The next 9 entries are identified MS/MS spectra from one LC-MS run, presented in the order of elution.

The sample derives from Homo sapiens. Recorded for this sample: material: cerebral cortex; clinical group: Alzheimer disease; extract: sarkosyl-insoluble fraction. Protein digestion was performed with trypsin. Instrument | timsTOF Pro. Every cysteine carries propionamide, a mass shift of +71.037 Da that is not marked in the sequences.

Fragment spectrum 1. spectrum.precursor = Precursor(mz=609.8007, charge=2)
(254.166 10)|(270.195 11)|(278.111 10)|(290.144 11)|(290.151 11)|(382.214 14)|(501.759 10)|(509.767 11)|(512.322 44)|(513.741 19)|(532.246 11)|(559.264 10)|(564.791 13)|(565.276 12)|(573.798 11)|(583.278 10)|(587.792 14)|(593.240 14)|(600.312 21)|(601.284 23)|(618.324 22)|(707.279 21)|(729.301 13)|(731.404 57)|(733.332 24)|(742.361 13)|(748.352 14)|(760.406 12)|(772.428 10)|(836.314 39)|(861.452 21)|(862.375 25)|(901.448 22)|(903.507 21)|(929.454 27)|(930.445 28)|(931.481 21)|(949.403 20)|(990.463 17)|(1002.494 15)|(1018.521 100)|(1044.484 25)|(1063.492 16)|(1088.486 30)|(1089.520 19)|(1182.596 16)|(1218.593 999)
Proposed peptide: LRLENCEDR
Est. probability: 90%
Also possible: nothing close
Modifications: only the fixed ones | Elemental formula: C48H83N17O18S | Bond coverage: 6 of 8 | From protein: Dystonin (DST, Q03001) | Residues whose order the peaks leave open: L1-R2, C6-E7
Peak annotations: 290.144 y2, 593.240 y4, 707.279 y5, 836.314 y6, 949.403 y7, 270.195 b2, 512.322 b4, 929.454 b7, 1044.484 b8, 1088.486 y8-NH3, 513.741 b8-H2O^2, 601.284 p-NH3^2, 1218.593 p

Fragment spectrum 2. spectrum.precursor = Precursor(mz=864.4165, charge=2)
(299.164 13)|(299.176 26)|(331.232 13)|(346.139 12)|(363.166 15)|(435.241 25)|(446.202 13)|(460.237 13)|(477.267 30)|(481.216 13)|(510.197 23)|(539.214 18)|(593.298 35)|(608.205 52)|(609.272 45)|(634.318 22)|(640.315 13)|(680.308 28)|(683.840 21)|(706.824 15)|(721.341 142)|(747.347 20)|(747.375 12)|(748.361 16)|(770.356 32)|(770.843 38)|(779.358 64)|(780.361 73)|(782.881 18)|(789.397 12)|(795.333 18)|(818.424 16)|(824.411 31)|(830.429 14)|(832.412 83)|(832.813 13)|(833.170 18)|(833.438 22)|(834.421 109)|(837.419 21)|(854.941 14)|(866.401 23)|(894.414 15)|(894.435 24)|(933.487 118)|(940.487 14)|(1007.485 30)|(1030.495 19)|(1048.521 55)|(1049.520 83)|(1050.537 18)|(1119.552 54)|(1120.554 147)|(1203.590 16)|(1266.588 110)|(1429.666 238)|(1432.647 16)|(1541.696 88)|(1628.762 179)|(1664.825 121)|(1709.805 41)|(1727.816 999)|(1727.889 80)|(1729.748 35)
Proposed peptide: VAQYM[+15.9949]ADVLEDSKDK
Est. probability: 99%
Also possible: nothing close
Modifications: oxidation on M5 | Elemental formula: C73H118N18O28S | Bond coverage: 10 of 14 | From protein: V-type proton ATPase subunit C 1 (ATP6V1C1, P21283) | Residues whose order the peaks leave open: E10-D11, S12-K15
Peak annotations: 477.267 y4, 721.341 y6, 834.421 y7, 933.487 y8, 1048.521 y9, 1119.552 y10, 1266.588 y11, 1429.666 y12, 779.358 y13^2, 1628.762 y14, 299.176 b3, 609.272 b5, 680.308 b6, 795.333 b7, 894.414 b8, 1007.485 b9, 460.237 y4-NH3, 1030.495 y9-H2O, 706.824 y12-NH3^2, 770.356 y13-H2O^2, 770.843 y13-NH3^2, 832.412 p-CH4SO^2, 1727.816 p, 363.166 AQY internal

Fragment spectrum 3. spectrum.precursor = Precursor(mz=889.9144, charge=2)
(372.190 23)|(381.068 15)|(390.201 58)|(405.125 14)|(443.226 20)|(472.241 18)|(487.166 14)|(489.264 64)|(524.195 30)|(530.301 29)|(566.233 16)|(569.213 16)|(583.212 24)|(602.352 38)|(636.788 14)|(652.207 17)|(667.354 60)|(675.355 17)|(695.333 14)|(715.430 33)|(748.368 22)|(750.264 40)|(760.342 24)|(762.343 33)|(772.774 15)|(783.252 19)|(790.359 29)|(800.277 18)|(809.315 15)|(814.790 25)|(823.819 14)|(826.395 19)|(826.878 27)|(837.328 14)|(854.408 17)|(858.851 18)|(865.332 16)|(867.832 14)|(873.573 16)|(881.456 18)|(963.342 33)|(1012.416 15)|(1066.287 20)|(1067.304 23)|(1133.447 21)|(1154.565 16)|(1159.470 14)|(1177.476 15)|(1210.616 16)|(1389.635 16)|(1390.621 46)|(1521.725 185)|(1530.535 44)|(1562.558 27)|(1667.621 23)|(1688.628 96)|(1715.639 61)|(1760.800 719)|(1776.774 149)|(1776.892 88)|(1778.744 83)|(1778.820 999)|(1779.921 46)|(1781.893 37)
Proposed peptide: QEHCGCYTLLVENK
Est. probability: 99%
Also possible: nothing close
Modifications: only the fixed ones | Elemental formula: C75H119N21O25S2 | Bond coverage: 8 of 13 | From protein: Myosin light chain kinase, smooth muscle (MYLK, Q15746) | Residues whose order the peaks leave open: Q1-E2, H3-C4, G5-C6, E12-K14
Peak annotations: 390.201 y3, 489.264 y4, 602.352 y5, 715.430 y6, 1210.616 y10, 1521.725 y12, 569.213 b4, 800.277 b6, 963.342 b7, 1177.476 b9, 1389.635 b11, 372.190 y3-H2O, 472.241 y4-NH3, 783.252 b6-NH3, 524.195 b8-NH3^2, 1159.470 b9-H2O, 636.788 b10-H2O^2, 1778.820 p

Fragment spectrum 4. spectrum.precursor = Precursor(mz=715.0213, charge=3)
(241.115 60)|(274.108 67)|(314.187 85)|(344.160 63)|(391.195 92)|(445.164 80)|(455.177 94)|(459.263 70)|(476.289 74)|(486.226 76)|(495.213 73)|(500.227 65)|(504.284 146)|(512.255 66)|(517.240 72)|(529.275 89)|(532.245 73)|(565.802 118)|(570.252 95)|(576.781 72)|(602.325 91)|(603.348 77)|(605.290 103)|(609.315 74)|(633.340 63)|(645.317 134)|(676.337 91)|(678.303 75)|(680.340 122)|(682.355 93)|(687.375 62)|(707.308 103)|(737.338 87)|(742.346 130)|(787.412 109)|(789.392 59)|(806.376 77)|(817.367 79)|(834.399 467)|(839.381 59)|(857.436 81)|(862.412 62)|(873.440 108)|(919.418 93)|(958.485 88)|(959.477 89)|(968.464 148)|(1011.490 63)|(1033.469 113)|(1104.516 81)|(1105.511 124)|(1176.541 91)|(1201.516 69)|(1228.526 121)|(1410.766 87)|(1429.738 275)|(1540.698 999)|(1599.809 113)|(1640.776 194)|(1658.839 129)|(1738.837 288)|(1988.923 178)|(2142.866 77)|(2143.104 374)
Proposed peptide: SGLFVVGPESAGAHPGPACYR
Est. probability: 90%
Also possible: nothing close
Modifications: only the fixed ones | Elemental formula: C95H143N27O28S | Bond coverage: 7 of 20 | From protein: 5-oxoprolinase (OPLAH, O14841) | Residues whose order the peaks leave open: S1-F4, P8-A13, G16-R21
Peak annotations: 737.338 y6, 834.399 y7, 486.226 y8^2, 742.346 y14^2, 1540.698 y15, 1738.837 y17, 504.284 b5, 603.348 b6, 817.367 y7-NH3, 476.289 a5

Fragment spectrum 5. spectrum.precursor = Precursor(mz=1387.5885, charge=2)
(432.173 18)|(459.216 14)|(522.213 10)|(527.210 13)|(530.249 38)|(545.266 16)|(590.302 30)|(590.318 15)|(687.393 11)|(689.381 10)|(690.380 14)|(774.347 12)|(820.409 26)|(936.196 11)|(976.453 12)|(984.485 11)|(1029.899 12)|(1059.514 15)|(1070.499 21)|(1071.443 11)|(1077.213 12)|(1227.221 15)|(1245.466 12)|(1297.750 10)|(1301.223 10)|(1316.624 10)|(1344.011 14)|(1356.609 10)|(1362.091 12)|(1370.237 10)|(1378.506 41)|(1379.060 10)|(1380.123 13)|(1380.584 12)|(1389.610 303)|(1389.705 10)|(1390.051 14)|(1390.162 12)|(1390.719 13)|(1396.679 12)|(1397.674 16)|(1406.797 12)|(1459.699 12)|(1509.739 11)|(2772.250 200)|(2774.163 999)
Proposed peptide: TQSDLNNMEDDDPQTSYMVSAWAR
Est. probability: 90%
Also possible: nothing close
Modifications: none | Elemental formula: C114H172N32O45S2 | Bond coverage: 7 of 23 | From protein: Ran-binding protein 6 (RANBP6, O60518) | Residues whose order the peaks leave open: T1-D4, N6-D12, P13-T15, S16-Y17, S20-R24
Peak annotations: 590.302 y5, 689.381 y6, 820.409 y7, 1070.499 y9, 1396.679 y12, 432.173 b4, 545.266 b5, 1378.506 b12, 1245.466 b11-H2O, 1379.060 p-NH3^2, 2774.163 p, 1397.674 y12 iso1

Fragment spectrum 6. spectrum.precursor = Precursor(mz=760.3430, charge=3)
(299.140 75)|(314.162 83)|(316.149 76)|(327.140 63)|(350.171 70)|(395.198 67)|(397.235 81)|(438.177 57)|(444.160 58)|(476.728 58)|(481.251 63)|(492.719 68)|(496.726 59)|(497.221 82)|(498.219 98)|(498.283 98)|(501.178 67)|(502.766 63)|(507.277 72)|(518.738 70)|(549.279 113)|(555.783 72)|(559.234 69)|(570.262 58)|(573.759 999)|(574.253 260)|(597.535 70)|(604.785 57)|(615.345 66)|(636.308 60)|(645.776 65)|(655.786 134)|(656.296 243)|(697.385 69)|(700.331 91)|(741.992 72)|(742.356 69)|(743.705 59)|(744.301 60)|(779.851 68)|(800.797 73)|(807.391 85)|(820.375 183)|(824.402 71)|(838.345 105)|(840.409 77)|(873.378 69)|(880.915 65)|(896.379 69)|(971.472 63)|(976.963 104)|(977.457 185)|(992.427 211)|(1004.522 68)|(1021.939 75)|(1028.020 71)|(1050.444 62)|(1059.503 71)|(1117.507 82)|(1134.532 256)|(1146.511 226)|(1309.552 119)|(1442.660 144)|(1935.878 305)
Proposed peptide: YYPLGQTFYPGPGCDSLCR
Est. probability: 90%
Also possible: nothing close
Modifications: only the fixed ones | Elemental formula: C103H147N25O30S2 | Bond coverage: 6 of 18 | From protein: IgGFc-binding protein (FCGBP, Q9Y6R7) | Residues whose order the peaks leave open: P3-F8, P10-G11, P12-G13, C14-D15, S16-R19
Peak annotations: 549.279 y4, 838.345 y6, 992.427 y8, 496.726 y8^2, 1146.511 y10, 573.759 y10^2, 1309.552 y11, 976.963 y17^2, 327.140 b2, 1935.878 y17-NH3, 299.140 a2, 444.160 PGCD internal, 977.457 y17^2 iso1

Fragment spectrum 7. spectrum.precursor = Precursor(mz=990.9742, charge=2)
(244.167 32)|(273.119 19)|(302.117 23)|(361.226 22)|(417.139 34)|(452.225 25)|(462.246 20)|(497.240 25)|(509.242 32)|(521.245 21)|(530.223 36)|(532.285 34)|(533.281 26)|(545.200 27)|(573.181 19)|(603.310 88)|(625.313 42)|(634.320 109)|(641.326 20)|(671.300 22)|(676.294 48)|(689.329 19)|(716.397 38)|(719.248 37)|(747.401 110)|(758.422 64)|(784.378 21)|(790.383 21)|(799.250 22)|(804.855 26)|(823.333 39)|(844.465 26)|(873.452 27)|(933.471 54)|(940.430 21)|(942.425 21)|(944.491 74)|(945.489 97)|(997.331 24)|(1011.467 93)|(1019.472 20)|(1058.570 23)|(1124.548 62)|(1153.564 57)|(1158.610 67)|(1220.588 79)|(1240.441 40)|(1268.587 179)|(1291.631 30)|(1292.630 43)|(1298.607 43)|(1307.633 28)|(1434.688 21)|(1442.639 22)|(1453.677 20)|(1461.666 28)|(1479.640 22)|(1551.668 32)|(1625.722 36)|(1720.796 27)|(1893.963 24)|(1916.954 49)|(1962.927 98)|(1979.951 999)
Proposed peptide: FLDGNEM[+15.9949]TLADCNLLPK
Est. probability: 90%
Also possible: nothing close
Modifications: oxidation on M7 | Elemental formula: C85H137N21O29S2 | Bond coverage: 8 of 16 | From protein: Chloride intracellular channel protein 4 (CLIC4, Q9Y696) | Residues whose order the peaks leave open: F1-L2, D3-N5, T8-L9, C12-L15, P16-K17
Peak annotations: 244.167 y2, 758.422 y6, 873.452 y7, 944.491 y8, 1158.610 y10, 1434.688 y12, 1720.796 y15, 676.294 b6, 823.333 b7, 530.223 b5-NH3
Probable co-eluting peptide: DAGIYYCLASNNYGMVR (2+, m/z 990.95): 625.313 y5, 940.430 y8, 1011.467 y9, 1124.548 y10, 1298.607 y11, 1461.666 y12

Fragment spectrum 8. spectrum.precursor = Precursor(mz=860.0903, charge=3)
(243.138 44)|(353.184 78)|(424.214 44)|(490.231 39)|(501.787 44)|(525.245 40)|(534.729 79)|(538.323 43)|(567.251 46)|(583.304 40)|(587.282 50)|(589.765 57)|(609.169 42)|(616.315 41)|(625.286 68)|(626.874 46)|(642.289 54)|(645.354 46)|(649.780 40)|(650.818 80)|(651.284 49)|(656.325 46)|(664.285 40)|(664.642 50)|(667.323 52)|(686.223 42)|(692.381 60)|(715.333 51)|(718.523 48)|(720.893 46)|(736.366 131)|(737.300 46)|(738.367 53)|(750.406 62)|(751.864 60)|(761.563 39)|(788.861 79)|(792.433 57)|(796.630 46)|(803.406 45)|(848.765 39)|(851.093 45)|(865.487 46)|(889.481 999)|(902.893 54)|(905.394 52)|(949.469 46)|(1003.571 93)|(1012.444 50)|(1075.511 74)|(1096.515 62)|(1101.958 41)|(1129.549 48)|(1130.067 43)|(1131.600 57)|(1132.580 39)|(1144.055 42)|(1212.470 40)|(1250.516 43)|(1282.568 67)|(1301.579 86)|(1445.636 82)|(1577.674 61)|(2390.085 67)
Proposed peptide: TLNPYFNESFSFEIPFEQIQK
Est. probability: 90%
Also possible: nothing close
Modifications: none | Elemental formula: C122H172N26O36 | Bond coverage: 6 of 20 | From protein: Synaptotagmin-2 (SYT2, Q8N9I0) | Residues whose order the peaks leave open: T1-F6, N7-F12, E17-K21
Peak annotations: 645.354 y5, 792.433 y6, 889.481 y7, 501.787 y8^2, 1131.600 y9, 736.366 b6, 1282.568 b11-H2O

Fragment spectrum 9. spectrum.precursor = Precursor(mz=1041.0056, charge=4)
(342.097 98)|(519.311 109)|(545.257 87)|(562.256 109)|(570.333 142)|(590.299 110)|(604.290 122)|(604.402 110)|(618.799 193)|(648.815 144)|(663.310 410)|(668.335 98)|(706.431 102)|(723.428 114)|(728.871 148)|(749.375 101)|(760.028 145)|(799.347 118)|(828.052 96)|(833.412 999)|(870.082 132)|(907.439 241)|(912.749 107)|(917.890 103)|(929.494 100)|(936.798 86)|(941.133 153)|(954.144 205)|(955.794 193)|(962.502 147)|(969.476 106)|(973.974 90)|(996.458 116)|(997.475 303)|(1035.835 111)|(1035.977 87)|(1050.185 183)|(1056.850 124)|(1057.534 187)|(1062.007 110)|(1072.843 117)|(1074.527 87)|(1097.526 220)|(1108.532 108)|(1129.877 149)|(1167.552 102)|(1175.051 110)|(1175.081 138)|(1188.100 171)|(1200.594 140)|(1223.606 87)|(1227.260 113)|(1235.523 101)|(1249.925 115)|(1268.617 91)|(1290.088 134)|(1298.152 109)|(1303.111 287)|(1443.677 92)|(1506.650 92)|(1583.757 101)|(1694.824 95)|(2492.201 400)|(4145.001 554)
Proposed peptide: CPHPLTFDVNNPLHLDYVMAAANLFAQTYGLTGSQDR
Est. probability: 90%
Also possible: nothing close
Modifications: only the fixed ones | Elemental formula: C185H278N50O56S2 | Bond coverage: 11 of 36 | From protein: Ubiquitin-like modifier-activating enzyme 1 (UBA1, P22314) | Residues whose order the peaks leave open: C1-Y17, V18-M19, A21-N23, A26-Q27, G30-L31, G33-R37
Peak annotations: 562.256 y5, 663.310 y6, 833.412 y8, 996.458 y9, 1097.526 y10, 648.815 y12^2, 1443.677 y13, 1057.534 y20^2, 760.028 b19^3, 1175.051 b20^2, 1303.111 b23^2, 955.794 b25^3, 1200.594 b32^3, 604.290 y11-H2O^2